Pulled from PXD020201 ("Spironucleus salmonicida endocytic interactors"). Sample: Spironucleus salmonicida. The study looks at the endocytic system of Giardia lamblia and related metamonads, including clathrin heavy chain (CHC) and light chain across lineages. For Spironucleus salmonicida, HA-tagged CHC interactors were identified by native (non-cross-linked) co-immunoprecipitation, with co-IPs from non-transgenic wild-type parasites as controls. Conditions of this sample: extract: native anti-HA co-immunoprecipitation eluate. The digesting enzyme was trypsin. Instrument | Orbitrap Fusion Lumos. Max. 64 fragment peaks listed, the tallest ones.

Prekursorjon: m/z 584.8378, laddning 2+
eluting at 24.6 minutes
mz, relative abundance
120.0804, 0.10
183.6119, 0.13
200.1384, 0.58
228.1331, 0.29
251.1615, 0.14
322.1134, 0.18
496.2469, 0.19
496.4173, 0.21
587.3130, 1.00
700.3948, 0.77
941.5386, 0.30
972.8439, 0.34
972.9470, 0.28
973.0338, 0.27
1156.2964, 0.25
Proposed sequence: NILQLPQSQK - 0.90
Modified residues: none | Monoisotopic mass: 1167.6612 Da | Bonds covered: 3 of 9 | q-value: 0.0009 | Organism: Spironucleus salmonicida | Observed mass: 1167.661 Da | Order not shown by the fragments: N1-I2, L3-Q4, P6-K10
Ion assignments: 200.1384: a2 | 228.1331: b2 | 587.3130: y5 | 700.3948: y6 | 941.5386: y8